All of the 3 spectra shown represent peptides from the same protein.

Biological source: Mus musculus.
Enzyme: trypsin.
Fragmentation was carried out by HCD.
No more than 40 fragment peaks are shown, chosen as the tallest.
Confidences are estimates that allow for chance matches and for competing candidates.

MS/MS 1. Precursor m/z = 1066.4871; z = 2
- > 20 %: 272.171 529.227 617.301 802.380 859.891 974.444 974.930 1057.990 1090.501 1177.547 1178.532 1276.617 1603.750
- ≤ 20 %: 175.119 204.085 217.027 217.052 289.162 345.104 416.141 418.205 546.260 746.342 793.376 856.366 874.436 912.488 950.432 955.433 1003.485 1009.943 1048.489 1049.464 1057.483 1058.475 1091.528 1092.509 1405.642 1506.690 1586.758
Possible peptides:
#1 IAGGDDPTEVSSEKEAQENR - 99%
Peak identities:
m/z 802.380: y14(2+)
m/z 1177.547: y10
m/z 1603.750: y14
m/z 859.891: y15(2+)
m/z 1276.617: y11
m/z 974.444: y18(2+)
m/z 529.227: b6
m/z 1090.501: y9
m/z 617.301: y5
m/z 1057.990: precursor-NH3(2+)
m/z 345.104: internal GGDD
m/z 874.436: y7
m/z 746.342: y6
m/z 1009.943: y19(2+)
m/z 289.162: y2
m/z 1003.485: y8
m/z 1405.642: y12
m/z 1057.483: precursor-H2O(2+)
m/z 856.366: b9
m/z 955.433: b10
m/z 175.119: y1
m/z 546.260: y4
m/z 1506.690: y13
m/z 418.205: y3
m/z 1586.758: y14-NH3
m/z 793.376: y14-H2O(2+)

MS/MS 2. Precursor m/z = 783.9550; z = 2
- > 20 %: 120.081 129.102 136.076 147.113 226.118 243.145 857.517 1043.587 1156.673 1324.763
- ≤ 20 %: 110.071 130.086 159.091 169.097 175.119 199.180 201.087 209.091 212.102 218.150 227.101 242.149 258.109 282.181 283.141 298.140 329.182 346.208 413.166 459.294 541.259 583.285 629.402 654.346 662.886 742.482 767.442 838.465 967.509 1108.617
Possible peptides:
#1 KNPALWDLGIIQAK - 99%
Peak identities:
m/z 129.102: y1-H2O
m/z 1324.763: y12
m/z 1043.587: y9
m/z 226.118: b2-NH3
m/z 1156.673: y10
m/z 147.113: y1
m/z 243.145: b2
m/z 857.517: y8
m/z 662.886: y12(2+)
m/z 629.402: y6
m/z 218.150: y2
m/z 459.294: y4
m/z 742.482: y7
m/z 282.181: internal PAL
m/z 169.097: internal PA
m/z 346.208: y3
m/z 1108.617: b10
m/z 329.182: y3-NH3
m/z 130.086: y1-NH3
m/z 283.141: internal NPA
m/z 212.102: internal NP
m/z 583.285: internal PALWD
m/z 159.091: imm. W
m/z 242.149: internal IQ

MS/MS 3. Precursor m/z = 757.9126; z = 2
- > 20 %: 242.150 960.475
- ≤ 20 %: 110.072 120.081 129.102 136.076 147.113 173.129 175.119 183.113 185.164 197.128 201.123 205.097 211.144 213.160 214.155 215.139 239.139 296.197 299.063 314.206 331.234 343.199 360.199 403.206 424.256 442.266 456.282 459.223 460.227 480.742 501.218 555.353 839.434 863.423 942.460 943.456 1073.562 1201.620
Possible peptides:
#1 VTLQIPTSSLDANR - 99%
Peak identities:
m/z 960.475: y9
m/z 242.150: internal LQ
m/z 442.266: b4
m/z 201.123: b2
m/z 296.197: b3-H2O
m/z 343.199: internal TLQ
m/z 1073.562: y10
m/z 360.199: y3
m/z 211.144: internal IP
m/z 175.119: y1
m/z 173.129: a2
m/z 555.353: b5
m/z 183.113: b2-H2O
m/z 480.742: y9(2+)
m/z 424.256: b4-H2O
m/z 214.155: internal LQ-CO
m/z 456.282: internal TLQI
m/z 1201.620: y11
m/z 215.139: internal TL
m/z 863.423: y8
m/z 943.456: y9-NH3
m/z 314.206: b3
m/z 197.128: internal TL-H2O
m/z 942.460: y9-H2O

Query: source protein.
Kinesin family member 13B (Kif13b, A0A286YCV9).